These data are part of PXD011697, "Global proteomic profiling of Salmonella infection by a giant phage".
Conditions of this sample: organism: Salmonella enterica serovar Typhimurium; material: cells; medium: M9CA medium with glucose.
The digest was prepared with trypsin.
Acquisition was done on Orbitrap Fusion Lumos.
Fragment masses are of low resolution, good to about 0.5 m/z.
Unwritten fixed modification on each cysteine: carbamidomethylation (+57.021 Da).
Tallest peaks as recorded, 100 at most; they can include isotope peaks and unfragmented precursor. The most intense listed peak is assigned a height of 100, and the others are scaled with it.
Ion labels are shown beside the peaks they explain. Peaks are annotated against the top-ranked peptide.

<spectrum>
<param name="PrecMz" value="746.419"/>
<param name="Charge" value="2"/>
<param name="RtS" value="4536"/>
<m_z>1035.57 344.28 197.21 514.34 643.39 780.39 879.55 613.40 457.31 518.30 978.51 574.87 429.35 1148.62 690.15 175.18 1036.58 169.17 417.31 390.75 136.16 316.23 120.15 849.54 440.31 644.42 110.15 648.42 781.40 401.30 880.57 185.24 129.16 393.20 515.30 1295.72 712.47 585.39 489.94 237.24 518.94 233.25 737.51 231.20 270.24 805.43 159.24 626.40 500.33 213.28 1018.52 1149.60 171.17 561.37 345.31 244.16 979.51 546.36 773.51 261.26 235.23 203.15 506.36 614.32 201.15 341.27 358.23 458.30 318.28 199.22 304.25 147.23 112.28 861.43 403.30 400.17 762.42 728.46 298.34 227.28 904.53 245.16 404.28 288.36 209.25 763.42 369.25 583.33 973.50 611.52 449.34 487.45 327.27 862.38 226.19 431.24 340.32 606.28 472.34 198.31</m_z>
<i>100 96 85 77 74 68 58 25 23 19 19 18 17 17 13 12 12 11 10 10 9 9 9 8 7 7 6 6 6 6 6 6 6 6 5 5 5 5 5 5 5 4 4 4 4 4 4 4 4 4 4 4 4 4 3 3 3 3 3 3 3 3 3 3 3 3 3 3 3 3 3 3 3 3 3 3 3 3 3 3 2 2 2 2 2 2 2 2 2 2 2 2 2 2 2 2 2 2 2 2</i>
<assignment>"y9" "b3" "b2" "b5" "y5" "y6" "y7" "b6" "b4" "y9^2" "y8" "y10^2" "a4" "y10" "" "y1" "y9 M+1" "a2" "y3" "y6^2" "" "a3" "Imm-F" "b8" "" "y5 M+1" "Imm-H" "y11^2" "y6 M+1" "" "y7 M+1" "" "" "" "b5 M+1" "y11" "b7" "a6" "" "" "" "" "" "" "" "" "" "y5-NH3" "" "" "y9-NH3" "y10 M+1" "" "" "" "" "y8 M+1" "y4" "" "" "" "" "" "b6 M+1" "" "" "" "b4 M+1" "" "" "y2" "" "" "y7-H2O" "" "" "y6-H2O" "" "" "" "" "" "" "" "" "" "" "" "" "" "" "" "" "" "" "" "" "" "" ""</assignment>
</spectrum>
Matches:
1. (+26.02)-IGFIGVVHPELER (0.90)
Theoretical neutral mass: 1490.8245 Da; Backbone bonds with an ion: 11 of 12; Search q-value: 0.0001; Precursor neutral mass: 1490.823 Da; Order taken from the database: I1-G2